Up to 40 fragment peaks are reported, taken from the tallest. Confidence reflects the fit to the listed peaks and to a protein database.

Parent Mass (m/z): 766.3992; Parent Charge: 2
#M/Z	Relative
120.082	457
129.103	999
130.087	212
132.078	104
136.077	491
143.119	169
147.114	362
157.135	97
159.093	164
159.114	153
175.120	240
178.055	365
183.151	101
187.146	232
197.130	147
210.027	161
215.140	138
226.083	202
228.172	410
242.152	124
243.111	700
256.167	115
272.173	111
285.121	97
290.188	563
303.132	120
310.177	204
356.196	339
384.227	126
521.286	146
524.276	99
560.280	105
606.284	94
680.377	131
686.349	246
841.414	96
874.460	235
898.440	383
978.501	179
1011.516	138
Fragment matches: 120.082 [Imm-F], 129.103 [a1], 130.087 [y1-17], 136.077 [Imm-Y], 147.114 [y1], 228.172 [a2], 256.167 [b2], 310.177 [y2], 384.227 [b3], 521.286 [b4], 841.414 [y7], 898.440 [y8], 1011.516 [y9]
Proposed peptide: [+57.0215]-VVQHLGPATDFYK (prob. 65%)

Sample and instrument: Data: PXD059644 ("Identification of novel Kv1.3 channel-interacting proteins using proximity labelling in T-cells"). The sample material stems from Homo sapiens. The sample: strain: Jurkat clone E6-1; material: cells; medium: RPMI-1640 with 10% FBS. The enzyme used for digestion was trypsin. The instrument in this experiment was Q Exactive. Fragments with a clear isotope pattern were recalculated as singly charged ions.